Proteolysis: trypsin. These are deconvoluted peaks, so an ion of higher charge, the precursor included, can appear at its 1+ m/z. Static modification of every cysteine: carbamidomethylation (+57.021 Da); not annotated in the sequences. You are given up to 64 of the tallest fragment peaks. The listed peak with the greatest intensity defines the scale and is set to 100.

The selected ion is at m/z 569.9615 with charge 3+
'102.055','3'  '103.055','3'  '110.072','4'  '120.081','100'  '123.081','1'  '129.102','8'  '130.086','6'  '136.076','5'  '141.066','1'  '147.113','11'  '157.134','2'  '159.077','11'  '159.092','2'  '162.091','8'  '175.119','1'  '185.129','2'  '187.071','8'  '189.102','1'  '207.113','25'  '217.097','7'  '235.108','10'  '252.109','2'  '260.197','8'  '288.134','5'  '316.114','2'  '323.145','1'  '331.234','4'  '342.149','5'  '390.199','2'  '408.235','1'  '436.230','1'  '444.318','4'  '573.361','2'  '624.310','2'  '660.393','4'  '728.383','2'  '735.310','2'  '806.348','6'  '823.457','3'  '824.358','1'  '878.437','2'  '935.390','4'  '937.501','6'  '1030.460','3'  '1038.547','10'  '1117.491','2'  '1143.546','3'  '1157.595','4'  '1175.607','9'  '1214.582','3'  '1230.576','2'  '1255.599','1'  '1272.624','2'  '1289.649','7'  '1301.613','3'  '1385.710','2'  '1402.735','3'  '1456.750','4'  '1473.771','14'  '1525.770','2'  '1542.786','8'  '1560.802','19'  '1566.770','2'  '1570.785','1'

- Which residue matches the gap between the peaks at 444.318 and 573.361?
  Peak-to-peak difference 129.043; matches glutamate (E), residue mass 129.043.

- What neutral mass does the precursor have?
  A neutral mass of 1706.863 Da follows from (m/z − 1.00728) × 3.

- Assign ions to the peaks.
  m/z 147.113: y1
m/z 260.197: y2
m/z 331.234: y3
m/z 444.318: y4
m/z 573.361: y5
m/z 660.393: y6
m/z 823.457: y7
m/z 937.501: y8
m/z 1038.547: y9
m/z 1175.607: y10
m/z 1289.649: y11
m/z 1402.735: y12
m/z 1473.771: y13
m/z 1560.802: y14
m/z 235.108: b2
m/z 129.102: y1-H2O
m/z 130.086: y1-NH3
m/z 1157.595: y10-H2O
m/z 1272.624: y11-NH3
m/z 1385.710: y12-NH3
m/z 1456.750: y13-NH3
m/z 728.383: y13-H2O 2+
m/z 1542.786: y14-H2O
m/z 217.097: b2-H2O
m/z 288.134: b3-H2O
m/z 207.113: a2
m/z 141.066: int(SA-H2O)
m/z 157.134: int(AL-CO)
m/z 159.077: int(SA)
m/z 185.129: int(AL)
m/z 252.109: int(NH)
m/z 436.230: int(ALNH)
m/z 102.055: imm E
m/z 110.072: imm H
m/z 120.081: imm F
m/z 136.076: imm Y

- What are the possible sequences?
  {"FSALNHTNYSELALK": "99%"}

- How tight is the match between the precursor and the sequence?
  Taking 569.9615 as the calculated m/z, the error equals -0.1 ppm.

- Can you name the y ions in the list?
  y1, y2, y3, y4, y5, y6, y7, y8, y9, y10, y11, y12, y13 and y14.

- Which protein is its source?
  Acetyl-CoA carboxylase 1-like isoform X1 (LOC104245666, A0A1U7Y923, Nicotiana sylvestris), residues 1036 to 1050 (shared; other genes: 5).

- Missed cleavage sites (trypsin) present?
  No site was missed.